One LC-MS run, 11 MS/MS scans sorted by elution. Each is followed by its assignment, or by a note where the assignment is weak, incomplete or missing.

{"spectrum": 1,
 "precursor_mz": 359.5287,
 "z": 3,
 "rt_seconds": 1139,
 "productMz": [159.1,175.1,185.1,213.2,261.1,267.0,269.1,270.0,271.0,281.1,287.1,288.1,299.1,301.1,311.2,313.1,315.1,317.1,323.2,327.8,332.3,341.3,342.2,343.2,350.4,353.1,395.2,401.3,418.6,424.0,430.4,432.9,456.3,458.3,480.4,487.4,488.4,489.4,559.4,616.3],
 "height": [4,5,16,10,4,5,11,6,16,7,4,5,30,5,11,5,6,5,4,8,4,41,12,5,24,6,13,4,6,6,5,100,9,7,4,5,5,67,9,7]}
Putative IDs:
- VLKDPEGYR (high)
Precursor mass error: -1.8 ppm
Residues whose order the peaks leave open: P5-E6, G7-Y8
Ions assigned: [(432.9, "y7(2+)"), (489.4, "y8(2+)"), (341.3, "b3"), (185.1, "a2"), (395.2, "y3"), (311.2, "y5(2+)"), (213.2, "b2"), (456.3, "b4"), (175.1, "y1")]

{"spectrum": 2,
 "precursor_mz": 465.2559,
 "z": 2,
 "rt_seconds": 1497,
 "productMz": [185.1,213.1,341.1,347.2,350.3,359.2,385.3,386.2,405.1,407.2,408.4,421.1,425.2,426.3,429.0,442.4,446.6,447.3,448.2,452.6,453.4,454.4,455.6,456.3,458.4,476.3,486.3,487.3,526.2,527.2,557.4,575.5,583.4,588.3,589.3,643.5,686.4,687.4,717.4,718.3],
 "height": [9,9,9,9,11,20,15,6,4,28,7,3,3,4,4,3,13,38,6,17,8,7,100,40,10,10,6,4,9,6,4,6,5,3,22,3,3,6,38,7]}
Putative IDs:
- LVQLEGDR (high)
Precursor mass error: -0.6 ppm
Residues whose order the peaks leave open: L1-V2, G6-R8
Ions assigned: [(717.4, "y6"), (589.3, "y5"), (359.2, "y6(2+)"), (350.3, "y6-H2O(2+)"), (476.3, "y4"), (347.2, "y3"), (341.1, "b3"), (213.1, "b2"), (185.1, "a2"), (718.3, "y6 M+1"), (583.4, "b5"), (426.3, "a4")]

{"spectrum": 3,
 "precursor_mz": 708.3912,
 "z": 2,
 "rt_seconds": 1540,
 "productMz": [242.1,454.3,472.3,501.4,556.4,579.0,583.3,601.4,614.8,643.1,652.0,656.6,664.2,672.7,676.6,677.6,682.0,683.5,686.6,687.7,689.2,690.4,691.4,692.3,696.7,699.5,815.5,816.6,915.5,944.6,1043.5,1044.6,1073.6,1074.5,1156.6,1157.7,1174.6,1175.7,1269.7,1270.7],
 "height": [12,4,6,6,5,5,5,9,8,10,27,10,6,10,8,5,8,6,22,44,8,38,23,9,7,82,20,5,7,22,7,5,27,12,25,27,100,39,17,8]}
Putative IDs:
- LKTEEENAQLLK (very high)
Precursor mass error: +0.8 ppm
Residues whose order the peaks leave open: N7-A8
Ions assigned: [(1174.6, "y10"), (699.5, "precursor-H2O(2+)"), (1175.7, "y10 M+1"), (1073.6, "y9"), (1157.7, "y10-NH3"), (652.0, "y11(2+)"), (1156.6, "b10"), (686.6, "y6"), (944.6, "y8"), (815.5, "y7"), (1269.7, "b11"), (1074.5, "y9 M+1"), (643.1, "y11-H2O(2+)"), (601.4, "b5"), (1270.7, "b11 M+1"), (1043.5, "b9"), (915.5, "b8"), (501.4, "y4"), (472.3, "b4"), (816.6, "y7 M+1"), (583.3, "b5-H2O"), (1044.6, "b9 M+1"), (454.3, "b4-H2O")]

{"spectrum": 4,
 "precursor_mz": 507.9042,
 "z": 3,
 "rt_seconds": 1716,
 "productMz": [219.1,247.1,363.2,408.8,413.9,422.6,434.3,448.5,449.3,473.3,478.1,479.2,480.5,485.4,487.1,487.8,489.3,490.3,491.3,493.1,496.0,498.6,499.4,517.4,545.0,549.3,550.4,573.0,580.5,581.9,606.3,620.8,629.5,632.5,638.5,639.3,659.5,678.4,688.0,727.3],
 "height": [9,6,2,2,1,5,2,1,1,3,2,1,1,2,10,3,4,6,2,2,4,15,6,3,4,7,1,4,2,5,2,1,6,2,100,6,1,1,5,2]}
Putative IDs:
- FVLEHM[Oxidation]AEDASTR (very high)
Precursor mass error: -1.4 ppm
Residues whose order the peaks leave open: H5-E8, S11-R13
Ions assigned: [(638.5, "y11(2+)"), (487.1, "b8(2+)"), (219.1, "a2"), (549.3, "y5"), (247.1, "b2"), (581.9, "y10(2+)"), (688.0, "y12(2+)"), (545.0, "b9(2+)"), (489.3, "b4"), (517.4, "y9(2+)"), (434.3, "y4"), (363.2, "y3"), (550.4, "y5 M+1")]

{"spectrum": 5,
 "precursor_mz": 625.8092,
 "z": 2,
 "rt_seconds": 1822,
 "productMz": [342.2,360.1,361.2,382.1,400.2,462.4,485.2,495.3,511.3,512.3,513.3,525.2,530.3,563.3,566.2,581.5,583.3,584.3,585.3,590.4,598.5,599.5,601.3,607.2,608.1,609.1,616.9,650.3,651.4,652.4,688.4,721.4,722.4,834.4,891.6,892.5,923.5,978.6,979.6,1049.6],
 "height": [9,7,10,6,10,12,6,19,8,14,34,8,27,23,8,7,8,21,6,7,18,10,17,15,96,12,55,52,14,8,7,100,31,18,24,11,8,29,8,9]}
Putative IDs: unassigned

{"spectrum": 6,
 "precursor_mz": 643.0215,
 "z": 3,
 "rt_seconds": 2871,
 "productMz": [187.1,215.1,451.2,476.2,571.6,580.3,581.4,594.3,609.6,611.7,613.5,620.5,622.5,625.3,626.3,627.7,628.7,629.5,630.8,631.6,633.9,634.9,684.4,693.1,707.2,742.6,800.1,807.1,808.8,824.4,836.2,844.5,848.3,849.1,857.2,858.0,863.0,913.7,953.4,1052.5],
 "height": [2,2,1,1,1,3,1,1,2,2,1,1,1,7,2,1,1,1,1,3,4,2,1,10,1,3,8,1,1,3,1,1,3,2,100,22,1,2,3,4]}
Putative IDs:
- TLNDVQEIVNVTGTKPAK (high)
Precursor mass error: +0.2 ppm
Residues whose order the peaks leave open: T1-L2, N3-D4, Q6-K18
Ions assigned: [(857.2, "y16(2+)"), (693.1, "y13(2+)"), (742.6, "y14(2+)"), (215.1, "b2")]

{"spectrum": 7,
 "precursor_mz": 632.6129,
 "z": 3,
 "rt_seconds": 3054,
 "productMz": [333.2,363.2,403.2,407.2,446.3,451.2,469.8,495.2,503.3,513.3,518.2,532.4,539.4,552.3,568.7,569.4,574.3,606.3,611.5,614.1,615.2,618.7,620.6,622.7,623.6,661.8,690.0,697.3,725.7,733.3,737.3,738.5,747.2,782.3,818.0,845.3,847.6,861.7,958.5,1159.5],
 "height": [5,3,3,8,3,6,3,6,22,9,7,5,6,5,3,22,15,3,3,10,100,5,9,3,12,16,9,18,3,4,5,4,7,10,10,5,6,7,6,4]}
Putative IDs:
- SDAEDPDDISNYAGLASR (very high)
Precursor mass error: -0.6 ppm
Residues whose order the peaks leave open: S1-D2, A3-E4, S10-N11, S17-R18
Ions assigned: [(615.2, "b6"), (503.3, "y5"), (697.3, "b13(2+)"), (661.8, "b12(2+)"), (574.3, "y6"), (818.0, "b16(2+)"), (782.3, "b15(2+)"), (690.0, "y13(2+)"), (518.2, "b5"), (958.5, "b9"), (847.6, "y16(2+)"), (333.2, "y3"), (845.3, "b8"), (737.3, "y7"), (1159.5, "b11"), (469.8, "y9(2+)"), (446.3, "y4"), (403.2, "b4")]

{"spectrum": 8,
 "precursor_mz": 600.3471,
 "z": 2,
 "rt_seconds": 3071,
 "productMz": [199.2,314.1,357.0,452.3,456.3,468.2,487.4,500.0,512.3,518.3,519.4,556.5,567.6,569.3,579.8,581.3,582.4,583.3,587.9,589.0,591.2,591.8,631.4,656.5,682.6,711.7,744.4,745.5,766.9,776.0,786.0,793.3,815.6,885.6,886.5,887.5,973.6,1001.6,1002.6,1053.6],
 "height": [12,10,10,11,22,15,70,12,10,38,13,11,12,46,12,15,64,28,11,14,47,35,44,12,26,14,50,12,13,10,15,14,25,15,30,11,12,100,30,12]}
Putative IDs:
- VVDAAILELEK (very high)
Precursor mass error: -1.0 ppm
Residues whose order the peaks leave open: E8-E10
Ions assigned: [(1001.6, "y9"), (744.4, "y6"), (591.2, "precursor-H2O(2+)"), (569.3, "b6"), (631.4, "y5"), (518.3, "y4"), (1002.6, "y9 M+1"), (886.5, "y8"), (682.6, "b7"), (815.6, "y7"), (456.3, "b5"), (519.4, "y4 M+1"), (1053.6, "b10"), (199.2, "b2"), (745.5, "y6 M+1"), (887.5, "y8 M+1"), (314.1, "b3")]

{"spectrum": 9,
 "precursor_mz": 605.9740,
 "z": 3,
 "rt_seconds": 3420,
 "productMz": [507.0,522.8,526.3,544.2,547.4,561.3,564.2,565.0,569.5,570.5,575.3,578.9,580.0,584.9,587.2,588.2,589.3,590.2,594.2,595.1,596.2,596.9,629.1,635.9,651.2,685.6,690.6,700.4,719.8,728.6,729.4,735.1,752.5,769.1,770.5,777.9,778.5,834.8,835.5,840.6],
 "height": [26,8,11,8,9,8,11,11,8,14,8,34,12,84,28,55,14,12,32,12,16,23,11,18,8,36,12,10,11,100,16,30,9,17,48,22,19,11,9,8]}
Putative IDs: none found

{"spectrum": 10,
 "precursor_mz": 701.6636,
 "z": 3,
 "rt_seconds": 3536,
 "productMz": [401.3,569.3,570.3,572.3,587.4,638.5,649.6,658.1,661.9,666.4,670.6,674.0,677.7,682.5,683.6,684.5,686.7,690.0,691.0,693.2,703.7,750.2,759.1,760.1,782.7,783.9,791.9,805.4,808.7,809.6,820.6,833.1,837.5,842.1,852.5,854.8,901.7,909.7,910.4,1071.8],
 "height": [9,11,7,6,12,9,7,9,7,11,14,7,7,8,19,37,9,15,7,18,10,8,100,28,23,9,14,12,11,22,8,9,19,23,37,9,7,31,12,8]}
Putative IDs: no confident match

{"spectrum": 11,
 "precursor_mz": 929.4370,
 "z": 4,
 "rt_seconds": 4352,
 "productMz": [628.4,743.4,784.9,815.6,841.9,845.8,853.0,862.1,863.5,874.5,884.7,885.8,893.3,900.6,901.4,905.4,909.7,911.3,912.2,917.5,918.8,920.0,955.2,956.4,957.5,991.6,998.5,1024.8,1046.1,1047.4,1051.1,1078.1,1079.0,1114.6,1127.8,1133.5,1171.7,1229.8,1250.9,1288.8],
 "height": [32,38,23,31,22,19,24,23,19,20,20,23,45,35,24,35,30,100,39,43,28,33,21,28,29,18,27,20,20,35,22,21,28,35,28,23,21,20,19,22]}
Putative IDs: no peptide assigned

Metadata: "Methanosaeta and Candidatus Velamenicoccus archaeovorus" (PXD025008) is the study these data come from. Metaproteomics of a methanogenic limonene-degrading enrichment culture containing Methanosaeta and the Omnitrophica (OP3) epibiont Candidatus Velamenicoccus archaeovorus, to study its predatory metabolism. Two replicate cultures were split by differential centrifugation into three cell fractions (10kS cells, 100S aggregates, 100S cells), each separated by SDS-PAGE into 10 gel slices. Conditions of this sample: run type: fraction series; organism: Methanosaeta and Candidatus Velamenicoccus archaeovorus (enrichment culture); material: cells; medium: methanogenic medium with limonene as carbon source; fraction: gel slice 02. Cleaved with trypsin. Instrument used: LTQ Orbitrap Velos. Fragmentation used: CID. Fragment masses are of low resolution, good to about 0.5 m/z.